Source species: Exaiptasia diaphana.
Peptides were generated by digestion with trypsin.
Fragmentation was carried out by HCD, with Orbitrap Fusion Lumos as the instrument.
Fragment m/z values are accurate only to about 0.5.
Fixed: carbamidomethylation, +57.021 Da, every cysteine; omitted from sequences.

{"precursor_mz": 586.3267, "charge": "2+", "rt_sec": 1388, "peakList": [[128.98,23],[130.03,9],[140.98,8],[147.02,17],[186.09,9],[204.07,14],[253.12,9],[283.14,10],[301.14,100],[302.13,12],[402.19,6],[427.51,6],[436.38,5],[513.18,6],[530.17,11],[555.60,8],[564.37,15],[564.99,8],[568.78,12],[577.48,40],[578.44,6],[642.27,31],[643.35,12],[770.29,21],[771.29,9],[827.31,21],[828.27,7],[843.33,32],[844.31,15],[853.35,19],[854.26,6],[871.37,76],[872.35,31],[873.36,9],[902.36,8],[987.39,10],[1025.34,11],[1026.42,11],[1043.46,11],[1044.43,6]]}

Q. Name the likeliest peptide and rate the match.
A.
  IRLGSDQTPGK 99%

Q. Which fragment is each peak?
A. 147.02 y1, 204.07 y2, 301.14 y3, 402.19 y4, 530.17 y5, 902.36 y9, 642.27 b6, 770.29 b7, 871.37 b8, 436.38 b8^2+, 1025.34 b10, 128.98 y1-H2O, 186.09 y2-H2O, 283.14 y3-H2O, 513.18 y5-NH3, 253.12 b2-NH3, 853.35 b8-H2O, 577.48 prec-H2O^2+, 643.35 b6 isotope, 872.35 b8 isotope

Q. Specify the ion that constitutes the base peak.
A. Ion: y3. m/z: 301.14. Corresponds to the last 3 residues (PGK), charge 1+.

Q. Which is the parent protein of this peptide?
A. Uncharacterized protein (A0A913Y0X3), residues 63 to 73.

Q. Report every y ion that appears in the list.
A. y1, y2, y3, y4, y5 and y9.

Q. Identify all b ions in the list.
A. b6, b7, b8 and b10.